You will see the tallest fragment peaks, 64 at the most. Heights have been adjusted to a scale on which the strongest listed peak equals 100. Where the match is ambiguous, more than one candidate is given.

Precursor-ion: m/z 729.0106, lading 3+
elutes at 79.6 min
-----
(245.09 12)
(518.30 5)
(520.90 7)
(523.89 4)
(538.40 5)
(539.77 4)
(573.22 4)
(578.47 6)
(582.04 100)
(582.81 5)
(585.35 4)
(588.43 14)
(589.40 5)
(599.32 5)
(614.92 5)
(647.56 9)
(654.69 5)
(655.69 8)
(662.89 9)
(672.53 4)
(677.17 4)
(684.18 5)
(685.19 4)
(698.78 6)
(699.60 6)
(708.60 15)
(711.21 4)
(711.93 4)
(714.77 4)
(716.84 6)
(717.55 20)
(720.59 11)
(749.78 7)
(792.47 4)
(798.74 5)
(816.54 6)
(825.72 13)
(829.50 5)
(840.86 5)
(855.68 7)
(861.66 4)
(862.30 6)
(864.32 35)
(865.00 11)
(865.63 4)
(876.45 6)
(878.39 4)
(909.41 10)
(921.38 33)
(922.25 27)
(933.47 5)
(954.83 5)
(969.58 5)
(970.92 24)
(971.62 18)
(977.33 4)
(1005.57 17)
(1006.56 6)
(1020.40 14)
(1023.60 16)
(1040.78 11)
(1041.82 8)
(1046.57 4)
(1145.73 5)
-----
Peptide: SEAM[Oxidation]TPWGFPPLFQFEER
Certainty: 0.90
Mods: oxidation on M4 | Calculated monoisotopic mass: 2183.9986 Da | Error: +5.2 ppm | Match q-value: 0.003 | Protein: Uncharacterized protein (Tb10.70.4220, Q38BS2) | Protein positions: 225-242 | Species: Trypanosoma brucei | Precursor neutral mass: 2184.010 Da
Identified fragments: 518.30 -> b5-H2O, 582.04 -> y9^2+, 655.69 -> y10^2+, 684.18 -> y11^2+, 708.60 -> y5, 825.72 -> y13^2+, 855.68 -> y6, 1005.57 -> b9-H2O, 1006.56 -> b9-H2O 13C, 1023.60 -> b9, 1040.78 -> y17-H2O^2+

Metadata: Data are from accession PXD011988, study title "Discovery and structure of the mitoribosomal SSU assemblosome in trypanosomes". Sample organism: Trypanosoma brucei brucei TREU927. Sample conditions: strain: TREU927; material: affinity-purified mitoribosomal small subunit assembly intermediate. Protease used: trypsin. Data acquired on LTQ Orbitrap Elite. Fragment tolerance: 0.5 m/z.